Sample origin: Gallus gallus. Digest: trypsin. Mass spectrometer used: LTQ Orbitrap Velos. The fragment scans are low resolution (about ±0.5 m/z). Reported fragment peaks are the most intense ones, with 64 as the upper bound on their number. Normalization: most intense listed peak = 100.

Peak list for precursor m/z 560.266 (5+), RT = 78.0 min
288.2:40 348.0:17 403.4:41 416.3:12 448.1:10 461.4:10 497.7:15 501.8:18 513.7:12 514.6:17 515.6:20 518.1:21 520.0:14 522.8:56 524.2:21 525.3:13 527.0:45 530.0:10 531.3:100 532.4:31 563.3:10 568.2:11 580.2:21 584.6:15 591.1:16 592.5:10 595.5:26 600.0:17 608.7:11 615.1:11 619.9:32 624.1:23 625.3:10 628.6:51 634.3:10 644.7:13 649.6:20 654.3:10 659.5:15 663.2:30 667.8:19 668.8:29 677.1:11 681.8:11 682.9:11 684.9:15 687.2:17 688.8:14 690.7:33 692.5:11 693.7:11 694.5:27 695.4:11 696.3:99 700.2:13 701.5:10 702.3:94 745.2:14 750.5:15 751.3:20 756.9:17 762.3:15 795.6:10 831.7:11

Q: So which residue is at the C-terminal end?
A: That is arginine (R).

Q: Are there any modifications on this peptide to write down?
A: No modification to report.

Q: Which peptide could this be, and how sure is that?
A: WYDVHFPTLHNKGDYETYQDIR (99%)

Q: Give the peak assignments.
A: 288.2 is y2; 403.4 is y3; 531.3 is y4; 532.4 is y4 13C; 694.5 is y5 or y11++; 702.3 is b17+++; 795.6 is y6

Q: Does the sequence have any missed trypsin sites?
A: Missed cleavage count: 1; located after K12.

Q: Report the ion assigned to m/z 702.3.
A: The peak at m/z 702.3 belongs to b17+++, i.e. the first 17 residues (WYDVHFPTLHNKGDYET), charge 3+.

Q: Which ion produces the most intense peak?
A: Peak at m/z 531.3, assigned y4: the last 4 residues (QDIR), charge 1+.

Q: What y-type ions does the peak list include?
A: y2, y3, y4 and y6.